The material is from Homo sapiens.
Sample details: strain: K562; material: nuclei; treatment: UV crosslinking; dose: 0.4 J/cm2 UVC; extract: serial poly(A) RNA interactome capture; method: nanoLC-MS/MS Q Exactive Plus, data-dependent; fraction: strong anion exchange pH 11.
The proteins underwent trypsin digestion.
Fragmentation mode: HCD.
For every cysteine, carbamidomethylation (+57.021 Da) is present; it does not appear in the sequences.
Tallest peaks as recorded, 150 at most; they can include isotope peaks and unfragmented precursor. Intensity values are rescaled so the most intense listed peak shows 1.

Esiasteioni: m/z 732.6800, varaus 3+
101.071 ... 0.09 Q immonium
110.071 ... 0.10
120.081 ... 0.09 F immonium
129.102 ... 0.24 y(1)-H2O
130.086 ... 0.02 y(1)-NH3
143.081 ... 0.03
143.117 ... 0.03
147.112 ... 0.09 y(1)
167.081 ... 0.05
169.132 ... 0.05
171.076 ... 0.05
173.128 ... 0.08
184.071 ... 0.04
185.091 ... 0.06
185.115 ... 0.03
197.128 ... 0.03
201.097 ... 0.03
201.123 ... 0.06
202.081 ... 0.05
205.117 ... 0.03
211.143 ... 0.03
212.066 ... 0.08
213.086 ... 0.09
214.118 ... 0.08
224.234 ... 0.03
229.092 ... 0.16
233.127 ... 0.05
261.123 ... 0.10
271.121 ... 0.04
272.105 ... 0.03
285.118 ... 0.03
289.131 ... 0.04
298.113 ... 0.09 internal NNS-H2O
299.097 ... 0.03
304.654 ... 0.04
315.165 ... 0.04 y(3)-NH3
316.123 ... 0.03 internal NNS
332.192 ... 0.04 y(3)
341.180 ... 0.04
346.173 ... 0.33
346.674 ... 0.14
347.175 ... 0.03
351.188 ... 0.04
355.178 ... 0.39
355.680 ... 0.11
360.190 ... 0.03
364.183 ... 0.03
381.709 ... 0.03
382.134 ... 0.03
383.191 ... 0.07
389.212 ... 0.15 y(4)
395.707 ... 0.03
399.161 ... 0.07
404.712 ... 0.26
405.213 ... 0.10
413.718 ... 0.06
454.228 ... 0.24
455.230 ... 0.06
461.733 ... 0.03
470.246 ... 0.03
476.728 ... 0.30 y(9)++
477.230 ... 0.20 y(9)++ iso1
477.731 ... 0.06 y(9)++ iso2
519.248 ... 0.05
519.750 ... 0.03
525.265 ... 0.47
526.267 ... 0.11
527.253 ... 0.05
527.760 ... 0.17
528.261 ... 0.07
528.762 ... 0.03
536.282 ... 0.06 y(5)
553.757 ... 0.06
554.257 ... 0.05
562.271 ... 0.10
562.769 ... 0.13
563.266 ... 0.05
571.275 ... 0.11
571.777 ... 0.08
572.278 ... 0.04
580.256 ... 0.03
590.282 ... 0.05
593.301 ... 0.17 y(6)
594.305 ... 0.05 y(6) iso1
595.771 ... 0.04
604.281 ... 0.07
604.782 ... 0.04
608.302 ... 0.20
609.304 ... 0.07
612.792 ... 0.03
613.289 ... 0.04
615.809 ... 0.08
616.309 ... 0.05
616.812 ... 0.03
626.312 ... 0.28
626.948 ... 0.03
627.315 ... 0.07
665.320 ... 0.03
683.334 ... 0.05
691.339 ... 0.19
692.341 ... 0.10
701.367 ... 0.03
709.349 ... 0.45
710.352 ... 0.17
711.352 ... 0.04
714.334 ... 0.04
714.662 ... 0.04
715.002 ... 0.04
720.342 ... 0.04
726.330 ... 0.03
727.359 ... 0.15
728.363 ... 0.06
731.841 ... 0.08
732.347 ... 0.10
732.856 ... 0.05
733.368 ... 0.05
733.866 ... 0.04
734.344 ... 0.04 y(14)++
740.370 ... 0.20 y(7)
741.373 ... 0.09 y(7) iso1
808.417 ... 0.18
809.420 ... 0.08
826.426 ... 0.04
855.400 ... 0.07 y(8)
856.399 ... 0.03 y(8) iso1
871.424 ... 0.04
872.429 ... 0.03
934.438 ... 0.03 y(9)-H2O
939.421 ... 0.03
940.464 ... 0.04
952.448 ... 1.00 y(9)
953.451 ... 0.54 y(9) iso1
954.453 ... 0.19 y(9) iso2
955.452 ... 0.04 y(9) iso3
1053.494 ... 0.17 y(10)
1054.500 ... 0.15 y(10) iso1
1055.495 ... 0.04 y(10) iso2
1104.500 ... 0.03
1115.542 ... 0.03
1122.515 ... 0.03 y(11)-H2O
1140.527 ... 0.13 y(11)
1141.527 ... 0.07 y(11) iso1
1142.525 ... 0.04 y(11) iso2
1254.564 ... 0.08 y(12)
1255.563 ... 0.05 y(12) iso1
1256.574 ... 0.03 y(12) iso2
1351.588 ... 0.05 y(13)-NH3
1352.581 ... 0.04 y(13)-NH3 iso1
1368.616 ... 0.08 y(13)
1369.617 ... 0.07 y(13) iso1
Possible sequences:
1) (+42.01)-IGGDAATTVNNSTPDFGFGGQK - highly likely, 90%
Formula: C94H142N26O35; Calculated mass: 2195.0131 Da; Precursor error: +2.3 ppm; Organism: Homo sapiens; Neutral mass: 2195.018 Da